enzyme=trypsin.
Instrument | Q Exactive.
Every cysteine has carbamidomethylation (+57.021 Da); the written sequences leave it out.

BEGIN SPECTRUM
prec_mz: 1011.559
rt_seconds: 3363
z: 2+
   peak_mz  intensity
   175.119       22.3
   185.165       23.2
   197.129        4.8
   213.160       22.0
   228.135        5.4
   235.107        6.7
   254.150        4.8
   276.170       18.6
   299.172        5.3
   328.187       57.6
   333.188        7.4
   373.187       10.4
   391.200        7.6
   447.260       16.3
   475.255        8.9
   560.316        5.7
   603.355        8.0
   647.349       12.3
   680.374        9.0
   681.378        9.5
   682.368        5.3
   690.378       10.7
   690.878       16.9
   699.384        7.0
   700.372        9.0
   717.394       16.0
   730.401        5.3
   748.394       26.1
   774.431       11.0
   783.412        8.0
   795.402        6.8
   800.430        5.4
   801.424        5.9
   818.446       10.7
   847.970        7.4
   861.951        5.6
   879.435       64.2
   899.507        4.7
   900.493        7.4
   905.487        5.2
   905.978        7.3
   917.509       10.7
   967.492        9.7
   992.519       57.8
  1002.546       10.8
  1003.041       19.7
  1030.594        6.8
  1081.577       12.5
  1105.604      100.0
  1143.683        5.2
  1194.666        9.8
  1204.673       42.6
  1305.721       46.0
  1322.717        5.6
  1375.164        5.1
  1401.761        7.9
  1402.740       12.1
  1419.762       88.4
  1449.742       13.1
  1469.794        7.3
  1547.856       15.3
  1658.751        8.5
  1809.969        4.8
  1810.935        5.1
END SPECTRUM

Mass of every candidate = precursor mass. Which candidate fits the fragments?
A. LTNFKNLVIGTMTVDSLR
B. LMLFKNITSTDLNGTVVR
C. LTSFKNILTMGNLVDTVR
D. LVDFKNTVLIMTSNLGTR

Selected: D, LVDFKNTVLIMTSNLGTR. The counts of b and y ions that match are 3 for A, 1 for B, 2 for C and 26 for D.

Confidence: high
Explained peaks: y1 (175.119) | a2 (185.165) | b2 (213.160) | int(NL) (228.135) | y2 (276.170) | b3 (328.187) | y3 (333.188) | int(DFK) (391.200) | a4 (447.260) | b4 (475.255) | y5 (560.316) | b5 (603.355) | y6 (647.349) | b6-H2O (699.384) | b6-NH3 (700.372) | b6 (717.394) | y7 (748.394) | y14^2 (774.431) | b7-H2O (800.430) | b7 (818.446) | y15^2 (847.970) | y8 (879.435) | b8-H2O (899.507) | y16^2 (905.487) | b8 (917.509) | y9 (992.519) | p-H2O^2 (1002.546) | p-NH3^2 (1003.041) | b9 (1030.594) | y10 (1105.604) | b10 (1143.683) | y11 (1204.673) | y12 (1305.721) | y13-H2O (1401.761) | y13-NH3 (1402.740) | y13 (1419.762) | y14 (1547.856) | y16 (1809.969)